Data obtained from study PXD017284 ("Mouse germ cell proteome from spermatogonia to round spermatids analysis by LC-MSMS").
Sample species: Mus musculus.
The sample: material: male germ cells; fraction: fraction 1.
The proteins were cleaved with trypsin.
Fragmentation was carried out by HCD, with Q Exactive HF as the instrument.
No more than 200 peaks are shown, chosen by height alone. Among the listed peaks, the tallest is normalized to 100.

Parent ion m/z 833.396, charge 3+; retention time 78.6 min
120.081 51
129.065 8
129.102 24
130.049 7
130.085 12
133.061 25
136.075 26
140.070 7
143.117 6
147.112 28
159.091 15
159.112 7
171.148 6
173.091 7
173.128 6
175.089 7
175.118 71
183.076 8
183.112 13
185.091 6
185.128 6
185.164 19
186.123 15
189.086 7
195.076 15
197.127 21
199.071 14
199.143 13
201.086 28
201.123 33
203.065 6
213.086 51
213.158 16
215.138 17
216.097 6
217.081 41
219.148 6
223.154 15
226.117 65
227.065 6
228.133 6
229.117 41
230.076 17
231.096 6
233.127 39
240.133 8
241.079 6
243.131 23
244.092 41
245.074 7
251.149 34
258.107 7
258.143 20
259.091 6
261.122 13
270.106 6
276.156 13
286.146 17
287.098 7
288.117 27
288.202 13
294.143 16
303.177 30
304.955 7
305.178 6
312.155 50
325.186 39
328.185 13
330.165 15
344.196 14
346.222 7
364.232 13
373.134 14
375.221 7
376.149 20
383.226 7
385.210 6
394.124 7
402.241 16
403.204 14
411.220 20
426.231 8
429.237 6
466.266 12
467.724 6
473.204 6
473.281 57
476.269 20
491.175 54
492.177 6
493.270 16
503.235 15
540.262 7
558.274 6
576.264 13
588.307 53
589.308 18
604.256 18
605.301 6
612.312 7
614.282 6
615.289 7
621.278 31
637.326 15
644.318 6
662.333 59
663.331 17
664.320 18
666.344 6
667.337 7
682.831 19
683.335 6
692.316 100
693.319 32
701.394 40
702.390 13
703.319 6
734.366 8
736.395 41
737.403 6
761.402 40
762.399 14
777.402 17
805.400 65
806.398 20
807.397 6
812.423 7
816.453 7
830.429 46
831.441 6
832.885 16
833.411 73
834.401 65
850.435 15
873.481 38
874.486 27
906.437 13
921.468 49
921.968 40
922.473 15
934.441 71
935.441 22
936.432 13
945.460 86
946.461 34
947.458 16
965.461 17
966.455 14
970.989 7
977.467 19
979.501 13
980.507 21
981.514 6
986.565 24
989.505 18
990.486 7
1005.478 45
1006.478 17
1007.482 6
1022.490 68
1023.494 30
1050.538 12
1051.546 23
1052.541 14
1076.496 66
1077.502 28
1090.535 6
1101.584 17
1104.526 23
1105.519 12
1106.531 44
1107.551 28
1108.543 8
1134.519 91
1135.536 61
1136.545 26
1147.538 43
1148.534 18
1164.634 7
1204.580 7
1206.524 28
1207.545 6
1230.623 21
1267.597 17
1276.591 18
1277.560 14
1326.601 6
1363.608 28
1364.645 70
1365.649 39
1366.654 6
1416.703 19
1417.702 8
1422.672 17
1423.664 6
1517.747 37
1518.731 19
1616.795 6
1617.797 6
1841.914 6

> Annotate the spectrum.
175.118 -> y(1)+ +R; 303.177 -> y(2)+ +Q; 402.241 -> y(3)+ +V; 473.281 -> y(4)+ +A; 588.307 -> y(5)+ +D; 701.394 -> y(6)+ +L; 830.429 -> y(7)+ +E; 945.460 -> y(8)+ +D; 1076.496 -> y(9)+ +M; 1147.538 -> y(10)+ +A; 1276.591 -> y(11)+ +E; 1363.608 -> y(12)+ +S; 251.149 -> b(2)+ +HL; 364.232 -> b(3)+ +L; 493.270 -> b(4)+ +E; 637.326 -> b(6)+ +SG; 736.395 -> b(7)+ +V; 850.435 -> b(8)+ +N; 965.461 -> b(9)+ +D; 1022.490 -> b(10)+ +G; 1422.672 -> b(14)+; 286.146 -> y(2)-NH3+; 385.210 -> y(3)-NH3+; 812.423 -> y(7)-H2O+; 346.222 -> b(3)-H2O+; 503.235 -> b(10)-NH3++; 1204.580 -> b(12)-H2O+; 703.319 -> b(14)-NH3++; 223.154 -> a(2)+; 240.133 -> int GLS-H2O; 258.143 -> int GLS; 270.106 -> int SEA-H2O; 287.098 -> int NDG; 288.117 -> int SEA; 312.155 -> int LES-H2O; 330.165 -> int LES; 589.308 -> y(5)+ isotope; 737.403 -> b(7)+ isotope; 946.461 -> y(8)+ isotope; 947.458 -> y(8)+ 2nd isotope; 1023.494 -> b(10)+ isotope; 1077.502 -> y(9)+ isotope; 1148.534 -> y(10)+ isotope; 1423.664 -> b(14)+ isotope

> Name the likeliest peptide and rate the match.
HLLESGVNDGLSEAMDELDAVQR
Assignment confidence: 99%

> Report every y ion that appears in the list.
y1, y2, y3, y4, y5, y6, y7, y8, y9, y10, y11 and y12.

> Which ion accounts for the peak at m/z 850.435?
m/z 850.435 is assigned as b(8)+, that is, the first 8 residues (HLLESGVN), charge 1+.